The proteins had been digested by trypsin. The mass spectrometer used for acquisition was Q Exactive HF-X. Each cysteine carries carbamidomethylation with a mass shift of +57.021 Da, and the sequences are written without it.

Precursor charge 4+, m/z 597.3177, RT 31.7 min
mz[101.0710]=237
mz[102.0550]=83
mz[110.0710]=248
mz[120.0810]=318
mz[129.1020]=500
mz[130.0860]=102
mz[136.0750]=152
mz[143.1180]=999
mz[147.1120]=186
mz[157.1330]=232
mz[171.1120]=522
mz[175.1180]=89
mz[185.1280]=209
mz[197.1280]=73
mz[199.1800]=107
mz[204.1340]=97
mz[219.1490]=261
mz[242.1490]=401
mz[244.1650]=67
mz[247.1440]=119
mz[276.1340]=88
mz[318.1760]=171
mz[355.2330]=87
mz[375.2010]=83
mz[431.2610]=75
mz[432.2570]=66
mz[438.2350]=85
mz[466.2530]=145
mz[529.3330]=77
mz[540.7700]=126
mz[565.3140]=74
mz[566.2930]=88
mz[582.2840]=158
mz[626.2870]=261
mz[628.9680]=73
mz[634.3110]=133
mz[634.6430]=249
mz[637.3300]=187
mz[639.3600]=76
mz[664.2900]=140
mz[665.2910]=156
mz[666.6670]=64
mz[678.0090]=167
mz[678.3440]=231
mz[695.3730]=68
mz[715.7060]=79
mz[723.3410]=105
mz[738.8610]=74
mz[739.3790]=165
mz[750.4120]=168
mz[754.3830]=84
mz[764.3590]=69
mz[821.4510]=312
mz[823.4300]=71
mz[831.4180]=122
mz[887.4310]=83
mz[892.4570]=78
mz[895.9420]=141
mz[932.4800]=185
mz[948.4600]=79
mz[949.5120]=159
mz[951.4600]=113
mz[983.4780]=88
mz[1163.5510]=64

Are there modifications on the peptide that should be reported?
No.

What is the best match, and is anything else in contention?
GLALLQEGKAEITGNHDAHLNGK (99%)

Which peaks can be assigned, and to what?
101.0710: immonium Q, 102.0550: immonium E, 110.0710: immonium H, 129.1020: y1-H2O, 130.0860: y1-NH3, 143.1180: a2, 147.1120: y1, 157.1330: internal-LA-CO, 171.1120: b2, 185.1280: internal-LA, 204.1340: y2, 242.1490: b3, 318.1760: y3, 355.2330: b4, 431.2610: y4, 582.2840: y11 2+, 639.3600: y6, 678.0090: y19 3+, 678.3440: y19 3+ M+1, 715.7060: y20 3+, 738.8610: y14 2+, 739.3790: y21 3+, 754.3830: y7, 831.4180: y16 2+, 887.4310: y17-NH3 2+, 895.9420: y17 2+, 951.4600: y18-NH3 2+, 1163.5510: y11

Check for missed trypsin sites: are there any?
Missed cleavages: 1; C-terminal to K9.

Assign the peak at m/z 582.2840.
At m/z 582.2840 the ion is y11 2+, which denotes the last 11 residues (TGNHDAHLNGK), charge 2+.

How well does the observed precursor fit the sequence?
Theory gives m/z 597.3173; the error is then +0.7 ppm.